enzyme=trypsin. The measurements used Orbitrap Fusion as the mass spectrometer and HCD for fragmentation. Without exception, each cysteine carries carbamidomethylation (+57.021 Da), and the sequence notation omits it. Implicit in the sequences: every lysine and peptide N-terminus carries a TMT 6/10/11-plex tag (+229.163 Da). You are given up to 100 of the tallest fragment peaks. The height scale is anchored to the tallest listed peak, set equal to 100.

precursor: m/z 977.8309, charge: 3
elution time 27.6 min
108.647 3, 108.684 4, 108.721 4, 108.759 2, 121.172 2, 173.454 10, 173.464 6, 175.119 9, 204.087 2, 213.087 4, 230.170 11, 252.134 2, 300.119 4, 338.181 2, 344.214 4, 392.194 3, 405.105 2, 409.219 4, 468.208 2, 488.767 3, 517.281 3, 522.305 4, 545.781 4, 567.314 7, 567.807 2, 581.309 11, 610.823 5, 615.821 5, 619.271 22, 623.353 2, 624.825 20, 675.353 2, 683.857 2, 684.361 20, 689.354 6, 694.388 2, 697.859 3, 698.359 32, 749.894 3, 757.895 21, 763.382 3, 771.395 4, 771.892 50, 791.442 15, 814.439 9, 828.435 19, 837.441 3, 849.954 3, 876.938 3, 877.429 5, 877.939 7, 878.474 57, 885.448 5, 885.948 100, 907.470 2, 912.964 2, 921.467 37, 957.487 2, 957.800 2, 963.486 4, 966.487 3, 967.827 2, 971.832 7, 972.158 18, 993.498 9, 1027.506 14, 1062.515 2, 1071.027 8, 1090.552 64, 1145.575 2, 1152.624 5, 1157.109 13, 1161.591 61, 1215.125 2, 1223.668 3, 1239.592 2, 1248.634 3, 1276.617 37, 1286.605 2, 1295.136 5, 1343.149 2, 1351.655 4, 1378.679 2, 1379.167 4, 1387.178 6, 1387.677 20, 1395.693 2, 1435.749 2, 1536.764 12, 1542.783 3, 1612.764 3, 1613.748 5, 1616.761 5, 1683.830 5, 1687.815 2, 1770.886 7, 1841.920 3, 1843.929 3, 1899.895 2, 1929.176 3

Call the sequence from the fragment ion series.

The precursor sits at m/z 977.8309 with charge 3+, so the neutral mass is 2930.471 Da.

y series, C-terminal end first, starting from the mass of water plus a proton (19.018):
y1 175.119: +156.101 = R
y2 338.181: +163.062 = Y
y3 409.219: +71.038 = A
y4 522.305: +113.086 = L/I
y5 623.353: +101.048 = T
y6 694.388: +71.035 = A
y7 791.442: +97.054 = P
y8 878.474: +87.032 = S
y9 993.498: +115.024 = D
y10 1090.552: +97.054 = P
y? 1276.617: +186.065 = possibly W, or A + D, or E + G
y? 1536.764: +260.147 = possibly F + L/I
y? 1683.830: +147.066 = F
MH+ - last y ion: 1247.65 = a gap, not read here

The b series goes from the N-terminus, and its starting value is a proton (1.007):
b1 344.214: +343.207 = N with the terminal +229.16
b3 619.271: +275.057 = possibly C(+57.02) + D
b? 1248.634: +629.363 = a gap, not read here
b? 1542.783: +294.149 = tentatively F + F
b? 1770.886: +228.103 = possibly D + L/I, or E + V, or M + P, or N + N
b? 1841.920: +71.034 = A

Given the precursor mass, the b ion at 1542.783 and the y ion at 1536.764 break bonds that are 147.06 apart: F
Given the precursor mass, the b ion at 1542.783 and the y ion at 1276.617 break bonds that are 113.09 apart: L/I
Given the precursor mass, the b ion at 1770.886 and the y ion at 1276.617 break bonds that are 115.02 apart: D

From these steps alone: N(275.057 Da)(629.363 Da)FFLDAPDSPATLAYR. Mass does not tell L from I, so L stands for either.

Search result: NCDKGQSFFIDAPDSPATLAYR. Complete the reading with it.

The gap of 275.057 is C[+57.0215]D, calculated 275.058.
The gap of 629.363 is K[+229.1629]GQS, calculated 629.370.
Peptide mass: 2930.464 Da (calculated).

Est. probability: 99%
Assignments: 175.119 (y1), 213.087 (int. PD), 230.170 (intact tag), 300.119 (int. PDS), 338.181 (y2), 344.214 (b1), 392.194 (y3-17), 409.219 (y3), 468.208 (int. PDSPA), 488.767 (b4^2), 517.281 (b5^2), 522.305 (y4), 545.781 (y10^2), 581.309 (b6^2), 615.821 (b7-18^2), 619.271 (b3), 623.353 (y5), 624.825 (b7^2), 689.354 (b8-18^2), 694.388 (y6), 698.359 (b8^2), 763.382 (b9-17^2), 771.892 (b9^2), 791.442 (y7), 828.435 (b10^2), 876.938 (b11-18^2), 877.429 (b11-17^2), 878.474 (y8), 885.948 (b11^2), 921.467 (b12^2), 971.832 (prec-18^3), 972.158 (prec-17^3), 993.498 (y9), 1027.506 (b14^2), 1062.515 (b15-17^2), 1071.027 (b15^2), 1090.552 (y10), 1157.109 (y19^2), 1248.634 (b7), 1276.617 (y12), 1378.679 (b8-17), 1536.764 (y14), 1542.783 (b9), 1683.830 (y15), 1770.886 (b11), 1841.920 (b12)